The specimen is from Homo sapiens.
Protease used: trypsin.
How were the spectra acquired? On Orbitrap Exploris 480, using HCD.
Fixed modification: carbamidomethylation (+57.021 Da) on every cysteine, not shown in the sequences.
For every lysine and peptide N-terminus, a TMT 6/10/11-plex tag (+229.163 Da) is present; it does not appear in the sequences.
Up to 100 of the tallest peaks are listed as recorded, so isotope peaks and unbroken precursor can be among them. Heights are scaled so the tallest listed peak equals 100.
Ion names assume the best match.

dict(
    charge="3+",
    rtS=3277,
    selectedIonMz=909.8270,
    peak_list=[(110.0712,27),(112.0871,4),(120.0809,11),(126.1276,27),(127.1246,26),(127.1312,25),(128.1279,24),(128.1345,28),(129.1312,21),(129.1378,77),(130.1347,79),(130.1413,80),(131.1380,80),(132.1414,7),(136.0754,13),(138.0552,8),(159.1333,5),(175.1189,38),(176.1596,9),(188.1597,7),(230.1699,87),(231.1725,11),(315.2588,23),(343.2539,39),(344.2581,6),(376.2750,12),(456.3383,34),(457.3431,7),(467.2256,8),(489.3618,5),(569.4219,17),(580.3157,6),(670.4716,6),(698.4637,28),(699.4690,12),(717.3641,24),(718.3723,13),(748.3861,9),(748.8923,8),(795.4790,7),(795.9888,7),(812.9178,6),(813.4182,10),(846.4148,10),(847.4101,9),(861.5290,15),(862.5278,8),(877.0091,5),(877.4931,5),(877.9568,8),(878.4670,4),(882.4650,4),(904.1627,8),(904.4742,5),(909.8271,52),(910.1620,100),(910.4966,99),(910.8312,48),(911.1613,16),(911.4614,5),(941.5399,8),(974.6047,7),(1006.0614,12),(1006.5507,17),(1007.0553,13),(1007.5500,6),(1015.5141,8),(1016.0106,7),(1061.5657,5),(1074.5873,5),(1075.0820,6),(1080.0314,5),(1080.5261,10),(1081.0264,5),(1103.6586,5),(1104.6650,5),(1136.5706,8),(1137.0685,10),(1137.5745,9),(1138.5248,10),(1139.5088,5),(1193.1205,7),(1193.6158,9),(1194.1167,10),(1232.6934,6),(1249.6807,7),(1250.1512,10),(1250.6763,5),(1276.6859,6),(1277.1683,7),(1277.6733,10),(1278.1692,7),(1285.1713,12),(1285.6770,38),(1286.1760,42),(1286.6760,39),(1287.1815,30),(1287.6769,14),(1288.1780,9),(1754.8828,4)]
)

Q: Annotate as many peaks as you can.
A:
mz,ion
175.1189,y1
467.2256,y3
580.3157,y4
717.3641,y5
846.4148,y6
1138.5248,y8
748.3861,y9^2
812.9178,y10^2
1015.5141,y13^2
1080.0314,y14^2
1136.5706,y15^2
1193.1205,y16^2
343.2539,b1
456.3383,b2
569.4219,b3
698.4637,b4
861.5290,b5
974.6047,b6
1103.6586,b7
1232.6934,b8
795.4790,b9^2
877.0091,b10^2
941.5399,b11^2
1006.0614,b12^2
1074.5873,b13^2
1277.1683,b16^2
315.2588,a1
670.4716,a4
904.1627,prec-NH3^3
909.8271,prec^3
110.0712,Imm-H
112.0871,Imm-R-NH3
136.0754,Imm-Y
230.1699,cleaved tag
126.1276,reporter ion
127.1246,reporter ion
127.1312,reporter ion
128.1279,reporter ion
128.1345,reporter ion
129.1312,reporter ion
129.1378,reporter ion
130.1347,reporter ion
130.1413,reporter ion
131.1380,reporter ion
132.1414,reporter ion M+1
231.1725,cleaved tag M+1
344.2581,b1 M+1
457.3431,b2 M+1
699.4690,b4 M+1
718.3723,y5 M+1
748.8923,y9^2 M+1
813.4182,y10^2 M+1
862.5278,b5 M+1
910.1620,prec^3 M+1
910.4966,prec^3 M+2
910.8312,prec^3 M+3
1016.0106,y13^2 M+1
1075.0820,b13^2 M+1
1080.5261,y14^2 M+1
1081.0264,y14^2 M+2
1104.6650,b7 M+1
1137.0685,y15^2 M+1
1137.5745,y15^2 M+2
1193.6158,y16^2 M+1
1194.1167,y16^2 M+2
1277.6733,b16^2 M+1
1278.1692,b16^2 M+2

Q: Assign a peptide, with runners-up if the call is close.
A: LLLEYLEEKYEEHLYER
Confidence: almost certain, 99%
Other candidates: n/a

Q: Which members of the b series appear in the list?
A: b1, b2, b3, b4, b5, b6, b7, b8, b9, b10, b11, b12, b13 and b16.